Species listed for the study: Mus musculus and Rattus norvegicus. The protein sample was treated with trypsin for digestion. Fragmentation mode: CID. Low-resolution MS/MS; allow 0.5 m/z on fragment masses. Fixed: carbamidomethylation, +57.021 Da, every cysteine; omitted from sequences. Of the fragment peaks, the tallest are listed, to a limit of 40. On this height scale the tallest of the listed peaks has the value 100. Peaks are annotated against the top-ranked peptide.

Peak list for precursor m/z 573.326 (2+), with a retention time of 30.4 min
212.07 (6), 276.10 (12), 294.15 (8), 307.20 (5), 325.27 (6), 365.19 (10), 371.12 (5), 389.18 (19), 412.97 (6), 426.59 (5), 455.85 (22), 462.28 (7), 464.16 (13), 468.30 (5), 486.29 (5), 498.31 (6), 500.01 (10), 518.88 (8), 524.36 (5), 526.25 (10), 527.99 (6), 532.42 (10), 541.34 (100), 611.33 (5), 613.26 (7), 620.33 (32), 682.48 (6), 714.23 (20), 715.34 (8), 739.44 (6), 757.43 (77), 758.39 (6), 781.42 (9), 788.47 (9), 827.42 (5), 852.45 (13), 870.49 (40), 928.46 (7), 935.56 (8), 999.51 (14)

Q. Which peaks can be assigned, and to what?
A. {"757.43": "y7", "870.49": "y8", "620.33": "y6", "389.18": "b3", "999.51": "b9", "852.45": "b8", "464.16": "y4", "276.10": "b2", "500.01": "y9^2", "365.19": "y3", "526.25": "b4", "781.42": "b7", "294.15": "y2", "498.31": "a4", "682.48": "b6", "758.39": "y7 13C", "739.44": "y7-18", "371.12": "b3-18"}

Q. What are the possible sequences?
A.
- M(ox)KIHGVVAFK [firm]

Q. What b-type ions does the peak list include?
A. b2, b3, b4, b6, b7, b8 and b9.

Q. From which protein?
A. Neurexin-1 (Nrxn1, Q9CS84, Mus musculus), residues 470 to 479; the same sequence is also encoded elsewhere (other genes: 2).

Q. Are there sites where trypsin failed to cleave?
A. 1 in total, after K2.